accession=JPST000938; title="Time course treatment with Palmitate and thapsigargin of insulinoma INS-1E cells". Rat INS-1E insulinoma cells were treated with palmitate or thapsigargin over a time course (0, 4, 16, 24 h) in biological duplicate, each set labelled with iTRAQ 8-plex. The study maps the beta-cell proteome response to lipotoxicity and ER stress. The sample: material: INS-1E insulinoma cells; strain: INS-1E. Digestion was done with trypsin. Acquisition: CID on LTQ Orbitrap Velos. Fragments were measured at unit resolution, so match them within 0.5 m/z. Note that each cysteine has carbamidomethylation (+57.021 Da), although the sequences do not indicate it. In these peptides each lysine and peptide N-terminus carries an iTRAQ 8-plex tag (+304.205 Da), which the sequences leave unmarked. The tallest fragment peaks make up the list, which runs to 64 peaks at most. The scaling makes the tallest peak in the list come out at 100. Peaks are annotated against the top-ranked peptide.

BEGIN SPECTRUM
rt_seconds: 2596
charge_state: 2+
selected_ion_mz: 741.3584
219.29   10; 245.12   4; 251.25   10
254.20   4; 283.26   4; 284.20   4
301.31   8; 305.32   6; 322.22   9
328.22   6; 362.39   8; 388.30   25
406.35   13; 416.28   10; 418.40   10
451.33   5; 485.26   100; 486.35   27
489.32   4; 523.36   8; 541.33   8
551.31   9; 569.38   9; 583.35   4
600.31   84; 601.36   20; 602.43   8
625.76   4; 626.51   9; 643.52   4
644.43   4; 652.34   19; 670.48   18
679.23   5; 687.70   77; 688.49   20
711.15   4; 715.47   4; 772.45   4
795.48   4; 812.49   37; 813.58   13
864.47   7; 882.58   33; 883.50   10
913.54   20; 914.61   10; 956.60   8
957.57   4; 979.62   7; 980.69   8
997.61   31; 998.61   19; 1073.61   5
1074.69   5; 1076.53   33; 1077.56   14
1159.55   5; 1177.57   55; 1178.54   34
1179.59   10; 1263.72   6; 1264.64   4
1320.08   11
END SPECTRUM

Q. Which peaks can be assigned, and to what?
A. 322.22 y2 | 485.26 y3 | 600.31 y4 | 715.47 y5 | 812.49 y6 | 913.54 y7 | 1076.53 y8 | 406.35 b1 | 569.38 b2 | 670.48 b3 | 882.58 b5 | 997.61 b6 | 305.32 y2-NH3 | 583.35 y4-NH3 | 795.48 y6-NH3 | 551.31 b2-H2O | 652.34 b3-H2O | 864.47 b5-H2O | 979.62 b6-H2O | 541.33 a2 | 486.35 y3 iso1 | 601.36 y4 iso1 | 813.58 y6 iso1 | 883.50 b5 iso1 | 914.61 y7 iso1 | 998.61 b6 iso1 | 1077.56 y8 iso1

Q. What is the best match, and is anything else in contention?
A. TYTPDDYFR
Certainty: fairly high

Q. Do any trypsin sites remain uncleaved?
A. No.

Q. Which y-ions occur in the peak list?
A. y2, y3, y4, y5, y6, y7 and y8.